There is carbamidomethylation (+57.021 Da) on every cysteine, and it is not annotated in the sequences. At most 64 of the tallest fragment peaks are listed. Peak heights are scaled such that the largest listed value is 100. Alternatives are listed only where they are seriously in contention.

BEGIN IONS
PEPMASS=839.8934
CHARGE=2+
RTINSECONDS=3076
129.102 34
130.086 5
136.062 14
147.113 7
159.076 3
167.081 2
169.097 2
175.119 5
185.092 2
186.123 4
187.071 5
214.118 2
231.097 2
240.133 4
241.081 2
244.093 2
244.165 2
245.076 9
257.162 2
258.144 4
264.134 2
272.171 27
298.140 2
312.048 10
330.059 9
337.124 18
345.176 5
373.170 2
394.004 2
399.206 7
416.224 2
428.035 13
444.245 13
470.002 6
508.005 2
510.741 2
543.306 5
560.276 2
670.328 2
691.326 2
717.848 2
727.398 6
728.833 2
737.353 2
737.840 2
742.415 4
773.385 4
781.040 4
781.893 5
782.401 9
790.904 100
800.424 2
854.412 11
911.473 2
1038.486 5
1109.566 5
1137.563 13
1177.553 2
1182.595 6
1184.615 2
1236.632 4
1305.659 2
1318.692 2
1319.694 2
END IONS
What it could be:
* AGGGRPSSPSPSVVS[Phospho]EK (99%)
Mass error: -0.0 ppm
Backbone bonds with an ion: 7 of 16
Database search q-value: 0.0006
Observed mass: 1677.772 Da
Peak assignments: y1-H2O at 129.102 | y1-NH3 at 130.086 | y1 at 147.113 | PS-H2O internal at 167.081 | PS internal at 185.092 | y2-H2O at 258.144 | y3-H3PO4 at 345.176 | b5 at 399.206 | y4-H3PO4 at 444.245 | b12-H2O 2+ at 510.741 | b13-H2O 2+ at 560.276 | b8 at 670.328 | b16-H3PO4 2+ at 717.848 | y7-H3PO4 at 727.398 | p-H3PO4 2+ at 790.904 | b10 at 854.412 | y9-H3PO4 at 911.473 | b12 at 1038.486 | a13 at 1109.566 | b13 at 1137.563 | y12-H3PO4 at 1182.595 | b14 at 1236.632 | b15-H3PO4 at 1305.659

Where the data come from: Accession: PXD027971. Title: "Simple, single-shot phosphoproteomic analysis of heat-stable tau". The study covers Macaca mulatta and Rattus norvegicus. Sample details: material: dorsolateral prefrontal cortex; time: 25.3 years of age; age group: aged; extract: heat-stable fraction, TiO2 phosphopeptide enrichment. Protease for the digest: trypsin. Data were collected on Q Exactive.